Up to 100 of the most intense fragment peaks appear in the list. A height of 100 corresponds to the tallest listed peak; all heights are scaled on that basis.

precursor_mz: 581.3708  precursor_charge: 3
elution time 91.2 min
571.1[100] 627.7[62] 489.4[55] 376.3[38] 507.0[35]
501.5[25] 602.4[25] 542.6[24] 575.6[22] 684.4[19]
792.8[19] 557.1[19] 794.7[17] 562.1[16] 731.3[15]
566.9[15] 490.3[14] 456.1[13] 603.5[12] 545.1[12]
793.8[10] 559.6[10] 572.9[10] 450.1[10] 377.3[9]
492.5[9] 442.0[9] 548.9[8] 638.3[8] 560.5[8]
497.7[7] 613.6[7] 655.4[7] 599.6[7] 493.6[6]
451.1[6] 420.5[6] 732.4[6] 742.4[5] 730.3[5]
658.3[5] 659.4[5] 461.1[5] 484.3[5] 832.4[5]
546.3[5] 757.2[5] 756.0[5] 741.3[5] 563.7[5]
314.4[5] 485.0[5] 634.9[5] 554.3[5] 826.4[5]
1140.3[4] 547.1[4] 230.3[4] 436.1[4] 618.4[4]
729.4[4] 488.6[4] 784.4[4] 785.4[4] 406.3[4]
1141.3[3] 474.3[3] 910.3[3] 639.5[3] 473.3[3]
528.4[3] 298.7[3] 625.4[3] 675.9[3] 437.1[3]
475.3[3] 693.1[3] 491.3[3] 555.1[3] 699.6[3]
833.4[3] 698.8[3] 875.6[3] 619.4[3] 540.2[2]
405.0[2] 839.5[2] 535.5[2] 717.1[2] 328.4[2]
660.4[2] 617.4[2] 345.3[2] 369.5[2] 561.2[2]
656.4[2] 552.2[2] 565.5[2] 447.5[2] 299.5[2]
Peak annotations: 376.3 -> y1 +K(tmt), 489.4 -> y2 +I, 602.4 -> y3 +I, 731.3 -> y4 +E, 655.4 -> b4, 839.5 -> b6 +PS, 456.1 -> b7^2 +A, 571.1 -> b9^2 +TE, 627.7 -> b10^2 +I, 684.4 -> b11^2 +I, 638.3 -> b4-NH3, 562.1 -> b9-H2O^2, 528.4 -> a3, 575.6 -> precursor-H2O^3, 377.3 -> y1 isotope, 490.3 -> y2 isotope, 603.5 -> y3 isotope, 639.5 -> b4-NH3 isotope, 656.4 -> b4 isotope, 732.4 -> y4 isotope
Best match: (tmt)-RIGVPSATEIIK(tmt) (confident, 99%)
Mods: a TMT 6/10/11-plex tag on the N-terminus and a TMT 6/10/11-plex tag on K12; Chemical formula: C73[13C]8H142N18[15N]2O21; Theoretical neutral mass: 1741.0867 Da; Share of listed intensity explained: 47%; Source protein: Nucleolar RNA helicase 2 (DDX21, Q9NR30); Organism: Homo sapiens; Precursor neutral mass: 1741.091 Da; Order taken from the database: R1-V4, P5-S6

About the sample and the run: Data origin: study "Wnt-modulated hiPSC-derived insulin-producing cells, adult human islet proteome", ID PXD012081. The sample was prepared from Homo sapiens. Sample details: run type: fraction series; material: hiPSC-derived pancreatic endocrine cells and adult pancreatic islets (mixed in TMT pool); extract: basic pH reversed-phase peptide fraction. Digestion protease: trypsin. MS/MS on Orbitrap Fusion, fragmentation by CID. The fragment scans are low resolution (about ±0.5 m/z).